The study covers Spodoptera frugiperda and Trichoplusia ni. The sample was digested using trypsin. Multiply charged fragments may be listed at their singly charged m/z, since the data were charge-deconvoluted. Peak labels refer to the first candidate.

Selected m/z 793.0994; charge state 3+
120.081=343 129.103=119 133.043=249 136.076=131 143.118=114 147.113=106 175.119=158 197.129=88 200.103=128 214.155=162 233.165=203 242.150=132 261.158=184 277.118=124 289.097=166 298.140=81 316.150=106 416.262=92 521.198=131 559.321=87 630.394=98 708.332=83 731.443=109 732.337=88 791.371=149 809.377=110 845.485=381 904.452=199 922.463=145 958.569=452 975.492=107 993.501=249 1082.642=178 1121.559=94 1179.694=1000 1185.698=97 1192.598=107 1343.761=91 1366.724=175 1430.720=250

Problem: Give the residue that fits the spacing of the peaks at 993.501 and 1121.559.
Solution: That is a gap of 128.058, so it matches glutamine (Q) (residue mass 128.059).

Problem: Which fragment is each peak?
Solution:
175.119,y1
416.262,y3
630.394,y5
708.332,b7
731.443,y6
791.371,b8-H2O
809.377,b8
845.485,y7
904.452,b9-H2O
922.463,b9
958.569,y8
975.492,b10-H2O
993.501,b10
1121.559,b11
1185.698,y10
1192.598,b12

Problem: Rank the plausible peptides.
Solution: ELADHAATLAQANILNTTLLQR
Probability: 99%

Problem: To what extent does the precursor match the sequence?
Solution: Using the theoretical m/z of 793.0993, one obtains an error of +0.1 ppm.

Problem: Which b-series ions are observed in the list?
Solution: b7, b8, b9, b10, b11 and b12.

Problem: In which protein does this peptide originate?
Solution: NSFL1 cofactor p47 isoform X1 (LOC118279320, A0A9R0EXZ9, Spodoptera frugiperda), residues 367 to 388.

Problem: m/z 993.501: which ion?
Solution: m/z 993.501 is identified as b10, representing the first 10 residues (ELADHAATLA), charge 1+.